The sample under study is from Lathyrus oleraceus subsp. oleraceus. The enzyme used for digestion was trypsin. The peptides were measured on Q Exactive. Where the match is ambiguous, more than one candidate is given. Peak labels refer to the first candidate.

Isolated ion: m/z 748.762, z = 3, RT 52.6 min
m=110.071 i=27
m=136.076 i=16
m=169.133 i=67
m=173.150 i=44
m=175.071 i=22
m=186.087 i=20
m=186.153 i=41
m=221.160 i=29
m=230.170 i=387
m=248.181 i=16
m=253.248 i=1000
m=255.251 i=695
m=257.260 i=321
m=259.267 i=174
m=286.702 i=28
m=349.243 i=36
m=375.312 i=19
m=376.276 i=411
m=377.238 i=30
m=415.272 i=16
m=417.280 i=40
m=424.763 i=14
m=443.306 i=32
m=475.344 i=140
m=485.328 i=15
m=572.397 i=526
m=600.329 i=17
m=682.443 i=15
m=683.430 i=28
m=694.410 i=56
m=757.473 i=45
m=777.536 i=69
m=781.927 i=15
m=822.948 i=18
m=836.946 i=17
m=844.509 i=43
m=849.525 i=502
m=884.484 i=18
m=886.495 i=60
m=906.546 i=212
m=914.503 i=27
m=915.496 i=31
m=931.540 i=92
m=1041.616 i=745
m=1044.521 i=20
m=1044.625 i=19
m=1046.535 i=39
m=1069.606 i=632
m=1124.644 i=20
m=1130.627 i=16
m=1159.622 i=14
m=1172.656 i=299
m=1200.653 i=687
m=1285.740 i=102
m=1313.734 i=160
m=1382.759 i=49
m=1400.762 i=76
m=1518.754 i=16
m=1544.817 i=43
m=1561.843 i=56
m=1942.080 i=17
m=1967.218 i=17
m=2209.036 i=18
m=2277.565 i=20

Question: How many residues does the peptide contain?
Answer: Residue count: 14.

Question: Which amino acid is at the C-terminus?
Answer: Lysine [K].

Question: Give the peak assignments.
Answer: 376.276 -> y1, 475.344 -> y2, 572.397 -> y3, 286.702 -> y3++, 757.473 -> y5, 844.509 -> y6, 931.540 -> y7, 1044.625 -> y8, 377.238 -> b1, 849.525 -> b3, 906.546 -> b4, 1069.606 -> b5, 1200.653 -> b6, 1313.734 -> b7, 1400.762 -> b8, 1544.817 -> b10, 836.946 -> b11++, 682.443 -> y4-H2O, 683.430 -> y4-NH3, 1382.759 -> b8-H2O, 349.243 -> a1, 1041.616 -> a5, 1172.656 -> a6, 1285.740 -> a7, 175.071 -> int. SS, 186.087 -> int. GQ, 136.076 -> immonium Y, 230.170 -> cleaved tag

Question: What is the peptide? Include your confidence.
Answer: [TMT6plex]-FK[TMT6plex]DGYMISSGQPVK[TMT6plex], confident

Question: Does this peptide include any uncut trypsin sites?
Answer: The missed-cleavage count is 1, with no cut after K2.